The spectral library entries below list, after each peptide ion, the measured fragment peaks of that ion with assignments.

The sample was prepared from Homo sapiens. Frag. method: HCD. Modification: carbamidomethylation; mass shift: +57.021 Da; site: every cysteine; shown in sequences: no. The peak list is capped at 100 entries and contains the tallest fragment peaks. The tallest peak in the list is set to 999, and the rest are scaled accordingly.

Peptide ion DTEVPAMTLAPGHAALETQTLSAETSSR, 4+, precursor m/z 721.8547
110.071 [62] (H immonium) | 120.081 [54] | 129.102 [58]
136.076 [104] | 141.102 [104] (internal-PA-CO) | 144.065 [67]
147.113 [75] | 159.091 [98] | 169.097 [247] (internal-PA)
175.118 [75] (y1) | 183.113 [51] (internal-LS-H2O) | 183.149 [55]
187.144 [49] (internal-TL-CO) | 189.087 [121] (a2) | 199.071 [356] (b2-H2O)
201.123 [74] (internal-LS) | 211.144 [49] | 213.087 [55]
215.139 [266] (internal-TL) | 217.082 [187] (b2) | 229.118 [54] (internal-EV)
230.113 [72] (internal-TQ) | 243.133 [185] (internal-LE) | 272.172 [274]
282.181 [57] (internal-LAP) | 294.180 [78] | 300.142 [90]
310.176 [63] | 328.114 [807] (b3-H2O) | 328.185 [87]
346.124 [746] (b3) | 349.184 [84] (y3) | 383.174 [76]
399.227 [92] | 401.184 [97] (internal-PAMT) | 417.200 [72] (y8-NH3 2+)
427.179 [66] (b4-H2O) | 429.211 [51] | 434.215 [56] (internal-PGHAA)
445.193 [211] (b4) | 450.231 [235] (y4) | 474.242 [46]
486.269 [50] | 496.261 [85] | 509.759 [95]
514.275 [73] | 547.297 [62] (internal-PGHAAL) | 567.303 [69]
579.272 [261] (y5) | 585.305 [160] (internal-PAMTLA) | 630.820 [69]
650.311 [343] (y6) | 664.842 [92] | 665.355 [79]
672.334 [60] | 676.337 [81] | 681.349 [46]
716.362 [66] | 717.317 [63] | 719.333 [56] (y7-H2O)
737.342 [999] (y7) | 745.879 [48] | 773.399 [50]
773.860 [86] | 774.355 [101] | 786.894 [180]
795.897 [112] | 808.403 [46] | 814.468 [61]
843.930 [49] | 850.426 [325] (y8) | 858.392 [47]
866.896 [276] | 887.444 [50] | 905.448 [64]
919.459 [90] (y18-H2O 2+) | 922.415 [60] | 928.464 [134] (y18 2+)
931.414 [62] | 933.458 [134] (y9-H2O) | 942.448 [204]
951.472 [286] (y9) | 954.974 [54] (y19-H2O 2+) | 962.484 [53]
963.977 [87] (y19 2+) | 988.488 [100] | 1020.516 [46] (y20 2+)
1029.485 [165] (b10) | 1062.530 [69] (y21-NH3 2+) | 1079.533 [68] (y10)
1080.523 [49] | 1089.557 [71] | 1100.516 [105]
1131.595 [47] | 1136.563 [50] (y22 2+) | 1160.588 [50]
1163.570 [48] | 1180.572 [69] (y11) | 1231.614 [56]
1260.636 [72]
Estimated confidence: very strong, 99%

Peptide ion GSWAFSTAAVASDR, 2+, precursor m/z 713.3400
110.072 [82] | 113.072 [21] | 115.087 [28]
120.081 [118] (F immonium) | 129.103 [145] | 130.065 [105]
132.081 [28] | 136.066 [23] | 136.076 [273]
145.097 [19] (internal-TA-CO) | 147.113 [63] | 157.098 [70]
158.093 [23] (y1-NH3) | 159.092 [768] (W immonium) | 167.082 [19]
169.097 [31] | 170.060 [22] | 171.113 [46] (internal-AV)
173.092 [21] (internal-TA) | 175.119 [268] (y1) | 187.087 [71]
201.124 [30] | 219.101 [60] | 230.129 [59] (internal-WA-CO)
241.078 [22] | 242.149 [30] (internal-AAV) | 244.128 [19] (internal-TAA)
258.125 [94] (internal-WA) | 260.196 [25] | 270.182 [21]
273.121 [18] (y2-NH3) | 274.120 [27] (internal-SW) | 280.166 [27]
285.119 [19] | 288.204 [28] | 290.146 [24] (y2)
295.119 [58] | 298.176 [49] | 303.145 [23] (a3)
310.175 [25] | 313.130 [453] (b3-H2O) | 313.188 [50] (internal-AAVA)
327.138 [19] | 331.140 [265] (b3) | 345.155 [26] (internal-SWA)
355.162 [20] | 360.166 [20] | 369.254 [21]
374.182 [57] (a4) | 377.179 [94] (y3) | 384.166 [109] (b4-H2O)
402.177 [176] (b4) | 405.191 [24] (internal-WAF) | 426.201 [20]
428.287 [256] | 448.216 [260] (y4) | 450.273 [27]
468.284 [43] | 471.212 [62] | 483.716 [64]
486.209 [22] | 503.242 [25] | 504.226 [23]
531.237 [96] (b5-H2O) | 539.325 [27] | 547.286 [170] (y5)
563.294 [191] | 567.286 [24] | 572.255 [28]
584.749 [18] | 585.247 [57] | 618.324 [329] (y6)
634.278 [19] | 634.787 [24] | 669.430 [28]
689.358 [333] (y7) | 698.292 [22] | 726.357 [114]
740.461 [142] | 790.404 [370] (y8) | 829.367 [98]
830.372 [102] | 841.417 [83] | 853.549 [53]
859.426 [44] (y9-H2O) | 861.354 [20] | 862.361 [23]
877.438 [924] (y9) | 966.428 [73] | 968.450 [19]
981.612 [44] | 988.489 [46] | 1006.495 [65] (y10-H2O)
1024.508 [999] (y10) | 1052.647 [26] | 1077.536 [24] (y11-H2O)
1082.456 [19] | 1095.547 [428] (y11) | 1168.493 [43]
1169.490 [60]
Estimated confidence: very strong, 99%

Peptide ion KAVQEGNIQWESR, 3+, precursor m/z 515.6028
110.072 [24] | 129.103 [133] | 130.066 [33]
136.077 [20] | 143.082 [262] | 143.119 [30] (internal-AV-CO)
147.114 [24] | 158.094 [37] (y1-NH3) | 159.093 [122] (W immonium)
170.061 [21] | 171.114 [20] (internal-AV) | 172.073 [32] (internal-GN)
173.130 [21] | 175.120 [117] (y1) | 183.114 [31] (b2-NH3)
183.150 [20] | 191.086 [144] | 200.141 [47] (b2)
217.084 [31] (internal-ES) | 219.081 [44] | 228.136 [35] (internal-VQ)
232.142 [24] | 240.136 [45] | 242.152 [44] (internal-IQ)
245.078 [60] | 245.126 [40] (y2-NH3) | 258.110 [23] (internal-QE)
262.153 [356] (y2) | 270.124 [29] | 272.174 [25]
280.629 [71] (y4-NH3 2+) | 281.199 [36] (b3-H2O) | 283.106 [23] (internal-EGN-H2O)
289.142 [27] (y4 2+) | 295.170 [48] | 298.121 [24]
299.209 [82] (b3) | 301.115 [29] (internal-EGN) | 311.175 [20]
334.109 [33] | 341.681 [24] | 344.166 [100] (y5-H2O 2+)
346.184 [25] | 364.195 [42] (b7 2+) | 373.185 [47] (y3-H2O)
391.196 [261] (y3) | 398.225 [51] | 406.737 [23]
410.242 [57] (b4-NH3) | 412.148 [22] | 412.232 [24]
414.201 [22] (internal-VQEG) | 420.736 [53] (b8 2+) | 427.269 [54] (b4)
429.175 [26] (internal-QEGN) | 433.246 [21] | 433.739 [97]
442.251 [639] | 459.245 [22] | 497.241 [25]
504.259 [34] | 509.938 [143] | 525.233 [29]
533.620 [55] | 539.285 [31] (b5-NH3) | 542.253 [28]
543.220 [22] | 556.314 [70] (b5) | 560.250 [31] (y4-NH3)
570.629 [27] | 570.962 [36] | 576.634 [62]
577.277 [999] (y4) | 595.318 [22] (b6-H2O) | 596.307 [30] (b6-NH3)
609.304 [24] | 613.337 [82] (b6) | 614.977 [134]
645.317 [102] | 672.358 [32] | 687.325 [96] (y5-H2O)
688.311 [298] (y5-NH3) | 692.343 [43] | 693.330 [40]
705.336 [428] (y5) | 709.367 [39] (b7-H2O) | 710.352 [227] (b7-NH3)
715.317 [21] | 716.351 [54] | 727.378 [500] (b7)
783.381 [19] | 812.483 [22] | 818.423 [44] (y6)
823.441 [42] (b8-NH3) | 840.463 [146] (b8) | 845.396 [59]
883.503 [24] | 951.497 [26] (b9-NH3) | 960.427 [129]
968.528 [40] (b9)
Estimated confidence: very strong, 99%

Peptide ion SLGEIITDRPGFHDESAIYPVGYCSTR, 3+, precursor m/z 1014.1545
220.275 [12] | 243.133 [15] (internal-EI) | 244.165 [72]
258.144 [71] (b3) | 298.153 [58] | 300.154 [77] (internal-LGE)
359.190 [27] (a4) | 369.176 [89] (b4-H2O) | 387.186 [252] (b4)
413.662 [14] | 426.212 [84] | 470.220 [96] (y8 2+)
472.276 [60] (a5) | 482.259 [61] (b5-H2O) | 500.269 [116] (b5)
519.463 [16] | 539.300 [27] | 551.754 [57] (y9 2+)
554.228 [16] | 588.563 [14] | 613.358 [20] (b6)
656.291 [18] | 686.291 [22] (y5) | 698.363 [18]
712.358 [33] (b13 2+) | 743.310 [169] (y6) | 769.881 [71] (b14 2+)
777.865 [25] | 804.376 [23] | 813.390 [52]
829.430 [21] (b8) | 834.403 [119] (b15 2+) | 842.374 [57] (y7)
848.404 [30] | 857.398 [20] | 868.925 [95] (b16-H2O 2+)
869.411 [69] (b16-NH3 2+) | 877.912 [169] (b16 2+) | 899.438 [53]
904.436 [176] (b17-H2O 2+) | 913.438 [324] (b17 2+) | 926.404 [62]
939.432 [999] (y8) | 947.452 [23] (y25 3+) | 948.113 [21]
952.461 [18] | 955.974 [81] | 961.465 [25] (b18-NH3 2+)
969.977 [375] (b18 2+) | 972.449 [18] | 985.529 [93] (b9)
995.477 [25] | 1028.956 [25] | 1038.013 [64]
1039.509 [30] | 1040.496 [21] | 1051.512 [137] (b19 2+)
1102.496 [577] (y9) | 1106.509 [96] (y19 2+) | 1164.020 [55] (y20 2+)
1171.563 [43] | 1208.572 [28] | 1214.552 [267] (y21 2+)
1216.024 [105] | 1217.596 [31] | 1258.630 [28]
1271.102 [268] (y22 2+) | 1286.625 [140] (y11) | 1327.636 [133] (y23 2+)
1345.603 [22] | 1373.651 [123] (y12) | 1392.649 [32]
1420.684 [124] (y25 2+) | 1421.158 [188] | 1489.677 [82]
1502.694 [71] (y13) | 1503.695 [92] (y13 iso1) | 1602.787 [24]
1603.759 [33] | 1617.696 [54] | 1618.720 [57]
1940.954 [21] | 2102.986 [23] | 2239.128 [22]
2929.416 [22]
Estimated confidence: very strong, 99%

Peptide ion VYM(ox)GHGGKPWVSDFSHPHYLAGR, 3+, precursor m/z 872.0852
101.070 [94] | 110.071 [472] (H immonium) | 120.081 [141] (F immonium)
129.102 [216] | 130.065 [39] | 136.075 [130] (Y immonium)
147.112 [129] | 175.119 [169] (y1) | 187.106 [96]
195.086 [94] | 199.180 [217] | 202.081 [109]
217.080 [42] | 219.111 [41] | 226.117 [80]
227.174 [169] | 235.117 [104] | 235.142 [164] (a2)
261.155 [92] | 263.138 [101] (b2) | 270.107 [38]
273.118 [189] | 284.137 [104] | 296.194 [46]
303.175 [46] (y3) | 334.136 [119] | 345.210 [73]
354.173 [83] | 386.201 [95] | 407.222 [129] (y7 2+)
414.766 [39] | 416.259 [43] (y4) | 428.287 [469]
439.262 [117] | 461.210 [38] | 467.256 [109]
496.733 [40] | 499.326 [58] | 508.273 [73]
512.256 [84] | 519.263 [45] (y9 2+) | 540.250 [44] (b5-CH4SO)
576.255 [91] (a5) | 579.326 [156] (y5) | 580.321 [42]
592.794 [93] (y10 2+) | 604.247 [74] (b5) | 662.787 [40]
693.825 [69] (y12 2+) | 716.367 [115] (y6) | 716.675 [69]
763.695 [84] | 764.360 [92] | 775.897 [87]
782.390 [42] (b8-CH4SO) | 785.026 [73] | 785.378 [37]
807.397 [89] | 813.434 [999] (y7) | 815.426 [111]
817.943 [131] | 818.062 [43] | 818.448 [372]
819.936 [107] | 820.367 [79] | 821.407 [91]
839.722 [41] | 845.075 [42] | 846.386 [88] (b8)
850.750 [252] (parent-CH4SO 3+) | 851.083 [528] (parent-CH4SO 3+ iso1) | 852.075 [43]
855.905 [41] | 866.402 [122] (parent-NH3 3+) | 869.898 [37]
878.391 [39] | 884.926 [231] (y15 2+) | 886.447 [41]
950.482 [98] (y8) | 963.467 [80] | 977.474 [92] (y17 2+)
992.458 [220] | 1005.983 [85] (y18 2+) | 1006.501 [202]
1006.983 [104] | 1037.511 [89] (y9) | 1064.507 [108]
1103.024 [96] (y20 2+) | 1111.577 [44] | 1157.599 [301]
1159.573 [89] | 1168.620 [131] | 1169.633 [188]
1177.520 [83] | 1184.569 [44] (y10) | 1192.565 [91]
1244.609 [102] | 1245.635 [145] | 1292.692 [40]
1386.624 [100] (y12)
Estimated confidence: very strong, 99%